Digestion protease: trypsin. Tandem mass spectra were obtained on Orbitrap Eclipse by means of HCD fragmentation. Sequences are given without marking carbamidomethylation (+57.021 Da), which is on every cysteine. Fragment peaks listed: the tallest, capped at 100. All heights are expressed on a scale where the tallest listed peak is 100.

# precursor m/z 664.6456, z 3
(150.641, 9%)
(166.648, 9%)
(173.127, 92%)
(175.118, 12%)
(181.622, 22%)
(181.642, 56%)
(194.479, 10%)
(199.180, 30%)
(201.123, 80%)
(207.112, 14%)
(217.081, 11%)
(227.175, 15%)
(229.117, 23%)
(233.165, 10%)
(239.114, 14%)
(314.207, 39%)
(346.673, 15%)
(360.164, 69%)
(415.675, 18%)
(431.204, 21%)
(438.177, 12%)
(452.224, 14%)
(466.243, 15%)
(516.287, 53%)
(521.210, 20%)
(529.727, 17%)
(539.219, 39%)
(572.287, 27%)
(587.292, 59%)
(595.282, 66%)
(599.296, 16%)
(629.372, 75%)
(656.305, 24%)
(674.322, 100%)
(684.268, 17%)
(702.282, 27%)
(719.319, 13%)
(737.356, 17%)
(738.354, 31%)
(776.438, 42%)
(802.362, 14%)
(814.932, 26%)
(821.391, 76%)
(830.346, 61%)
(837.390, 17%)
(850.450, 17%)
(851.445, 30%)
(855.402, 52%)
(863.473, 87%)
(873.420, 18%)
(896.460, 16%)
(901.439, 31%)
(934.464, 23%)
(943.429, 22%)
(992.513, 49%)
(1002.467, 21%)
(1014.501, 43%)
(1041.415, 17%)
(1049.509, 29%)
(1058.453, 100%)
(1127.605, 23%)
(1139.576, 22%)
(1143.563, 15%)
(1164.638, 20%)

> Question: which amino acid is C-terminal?
F, that is, phenylalanine.

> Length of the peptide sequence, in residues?
18 residues in total.

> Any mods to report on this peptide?
Nope.

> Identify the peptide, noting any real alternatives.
{"DNHATYQLDLFSGVAHGF": 0.99}

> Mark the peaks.
y(3) 360.164
y(4) 431.204
y(6) 587.292
y(7) 674.322
y(8) 821.391
y(9) 934.464
y(10) 1049.509
b(4) 438.177
b(5) 539.219
b(6) 702.282
b(7) 830.346
b(7)(2+) 415.675
b(8) 943.429
b(9) 1058.453
b(9)(2+) 529.727
y(7)-H2O 656.305
y(16)-NH3(2+) 873.420
b(5)-H2O 521.210
b(6)-H2O 684.268
b(9)-NH3 1041.415